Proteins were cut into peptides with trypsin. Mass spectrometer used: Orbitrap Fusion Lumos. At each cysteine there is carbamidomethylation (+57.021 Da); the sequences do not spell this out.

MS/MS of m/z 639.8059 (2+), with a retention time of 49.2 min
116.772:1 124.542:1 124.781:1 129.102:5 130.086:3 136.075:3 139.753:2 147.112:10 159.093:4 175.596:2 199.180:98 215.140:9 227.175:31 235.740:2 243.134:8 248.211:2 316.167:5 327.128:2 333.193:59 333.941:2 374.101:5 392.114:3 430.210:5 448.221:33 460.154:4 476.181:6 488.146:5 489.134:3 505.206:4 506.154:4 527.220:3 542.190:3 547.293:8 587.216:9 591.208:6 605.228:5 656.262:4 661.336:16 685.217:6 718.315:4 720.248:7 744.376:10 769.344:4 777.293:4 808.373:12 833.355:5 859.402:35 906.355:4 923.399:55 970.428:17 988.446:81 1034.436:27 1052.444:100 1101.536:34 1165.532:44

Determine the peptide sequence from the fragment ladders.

The neutral mass of the precursor (m/z 639.8059, 2+) is 1277.597 Da.

For the y series, read from the C-terminus and start from water plus a proton (19.018):
y1 147.112: +128.094 = K
y2 333.193: +186.081 = W
y3 448.221: +115.028 = D
y4 547.293: +99.072 = V
y5 661.336: +114.043 = N
y6 808.373: +147.037 = M(+15.99)
y7 923.399: +115.026 = D
y8 1052.444: +129.045 = E
y9 1165.532: +113.088 = L/I
Subtracting the last y ion from MH+: 113.07 = L/I

The peptide ILEDM[Oxidation]NVDWK is the match, with a theoretical mass of 1277.596 Da. Note that the steps do not separate L from I.

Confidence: 0.99
Matched peaks: 129.10 is y1-H2O, 130.09 is y1-NH3, 147.11 is y1, 159.09 is imm W, 199.18 is a2, 215.14 is LE-CO internal, 227.18 is b2, 243.13 is LE internal, 316.17 is y2-NH3, 333.19 is y2, 374.10 is EDM[Oxidation]-H2O internal, 392.11 is EDM[Oxidation] internal, 430.21 is y3-H2O, 448.22 is y3, 476.18 is DM[Oxidation]NV internal, 547.29 is y4, 661.34 is y5, 744.38 is y6-CH4SO, 808.37 is y6, 859.40 is y7-CH4SO, 923.40 is y7, 988.45 is y8-CH4SO, 1034.44 is y8-H2O, 1052.44 is y8, 1101.54 is y9-CH4SO, 1165.53 is y9